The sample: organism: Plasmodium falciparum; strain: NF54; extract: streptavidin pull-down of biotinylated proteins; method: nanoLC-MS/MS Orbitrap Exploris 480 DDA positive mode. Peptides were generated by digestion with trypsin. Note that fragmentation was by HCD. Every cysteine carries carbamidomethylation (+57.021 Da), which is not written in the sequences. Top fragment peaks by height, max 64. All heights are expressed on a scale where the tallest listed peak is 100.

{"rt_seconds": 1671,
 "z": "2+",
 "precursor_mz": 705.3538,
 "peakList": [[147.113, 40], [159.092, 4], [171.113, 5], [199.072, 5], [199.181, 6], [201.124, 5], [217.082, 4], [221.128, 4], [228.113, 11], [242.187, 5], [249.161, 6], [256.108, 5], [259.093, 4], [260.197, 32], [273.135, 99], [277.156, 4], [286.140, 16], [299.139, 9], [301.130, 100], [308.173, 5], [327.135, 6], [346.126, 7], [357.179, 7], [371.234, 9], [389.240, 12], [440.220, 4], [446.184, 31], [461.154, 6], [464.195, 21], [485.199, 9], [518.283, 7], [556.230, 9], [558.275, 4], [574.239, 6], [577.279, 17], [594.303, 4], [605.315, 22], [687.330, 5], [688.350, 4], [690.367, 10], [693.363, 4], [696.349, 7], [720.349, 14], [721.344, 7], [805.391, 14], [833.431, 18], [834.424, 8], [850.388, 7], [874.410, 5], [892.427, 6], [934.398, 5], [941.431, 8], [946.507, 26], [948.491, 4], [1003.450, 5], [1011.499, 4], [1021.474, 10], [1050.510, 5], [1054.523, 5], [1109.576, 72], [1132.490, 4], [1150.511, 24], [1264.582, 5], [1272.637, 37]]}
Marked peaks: 147.113 -> y1, 199.072 -> internal SE-H2O, 217.082 -> internal SE, 242.187 -> y2-H2O, 249.161 -> internal YL-CO, 259.093 -> internal EE, 260.197 -> y2, 273.135 -> a2, 277.156 -> internal YL, 299.139 -> internal YY-CO, 301.130 -> b2, 327.135 -> internal YY, 346.126 -> internal SEE, 371.234 -> y3-H2O, 389.240 -> y3, 440.220 -> internal YYL, 446.184 -> b3-H2O, 461.154 -> internal DSEE, 464.195 -> b3, 518.283 -> y4, 577.279 -> b4, 605.315 -> y5, 690.367 -> b5, 696.349 -> prec-H2O++, 720.349 -> y6, 805.391 -> b6, 833.431 -> y7, 874.410 -> b7-H2O, 892.427 -> b7, 946.507 -> y8, 1003.450 -> b8-H2O, 1021.474 -> b8, 1109.576 -> y9, 1132.490 -> b9-H2O, 1150.511 -> b9, 1272.637 -> y10
Leading candidate: HYYLLDSEELK, 0.99
Modified residues: none; Formula: C65H96N14O21; Matched intensity: 80%; Bond coverage: 10 of 10; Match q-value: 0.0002